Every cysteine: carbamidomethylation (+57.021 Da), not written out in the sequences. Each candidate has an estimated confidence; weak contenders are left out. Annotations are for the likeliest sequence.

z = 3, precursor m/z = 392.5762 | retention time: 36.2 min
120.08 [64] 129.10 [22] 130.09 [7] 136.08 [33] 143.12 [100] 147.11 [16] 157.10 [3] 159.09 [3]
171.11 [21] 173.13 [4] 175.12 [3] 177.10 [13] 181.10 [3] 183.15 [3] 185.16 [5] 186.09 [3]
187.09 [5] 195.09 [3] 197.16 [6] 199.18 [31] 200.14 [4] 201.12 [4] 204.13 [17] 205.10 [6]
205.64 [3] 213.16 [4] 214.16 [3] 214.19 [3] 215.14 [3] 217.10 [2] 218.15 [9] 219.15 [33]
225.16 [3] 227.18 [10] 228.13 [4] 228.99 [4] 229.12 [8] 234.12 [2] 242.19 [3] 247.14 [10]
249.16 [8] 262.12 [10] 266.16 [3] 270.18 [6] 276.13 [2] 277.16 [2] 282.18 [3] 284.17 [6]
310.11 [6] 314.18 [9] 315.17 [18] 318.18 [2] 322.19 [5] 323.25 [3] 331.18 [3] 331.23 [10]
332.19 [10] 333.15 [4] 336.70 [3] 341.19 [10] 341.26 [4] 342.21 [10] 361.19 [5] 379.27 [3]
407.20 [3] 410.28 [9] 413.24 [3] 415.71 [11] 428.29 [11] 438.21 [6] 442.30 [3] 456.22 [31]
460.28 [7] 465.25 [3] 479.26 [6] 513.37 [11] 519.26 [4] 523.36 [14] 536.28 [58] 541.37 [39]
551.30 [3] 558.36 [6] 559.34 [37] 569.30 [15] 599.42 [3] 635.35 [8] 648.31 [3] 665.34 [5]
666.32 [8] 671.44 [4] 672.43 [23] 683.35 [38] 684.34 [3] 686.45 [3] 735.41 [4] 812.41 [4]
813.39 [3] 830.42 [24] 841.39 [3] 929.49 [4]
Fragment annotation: 147.11: y1; 204.13: y2; 332.19: y3; 479.26: y4; 536.28: y5; 635.35: y6; 318.18: y6^2+; 242.19: b2; 341.26: b3; 428.29: b4; 541.37: b5; 129.10: y1-H2O; 130.09: y1-NH3; 314.18: y3-H2O; 315.17: y3-NH3; 519.26: y5-NH3; 225.16: b2-NH3; 323.25: b3-H2O; 410.28: b4-H2O; 205.64: b4-H2O^2+; 523.36: b5-H2O; 214.19: a2; 513.37: a5; 270.18: int. LVG; 120.08: immonium F
Rank 1: KLVSLVGFQGK
Assignment confidence: very high, 99%
Mods: none | Molecular formula: C55H94N14O14 | Monoisotopic mass: 1174.7074 Da | Mass error: -0.5 ppm | Share of listed intensity explained: 33% | Neutral mass: 1174.707 Da | Order not fixed by the main ion series: K1-L2

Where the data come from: Sample details: organism: Metallosphaera javensis and Candidatus Micrarchaeota ARM-1; material: whole cells; treatment: co-culture with symbiont ARM-1. Peptides were produced with trypsin as the protease. For these measurements the instrument was Orbitrap Exploris 480 and fragmentation was done by HCD.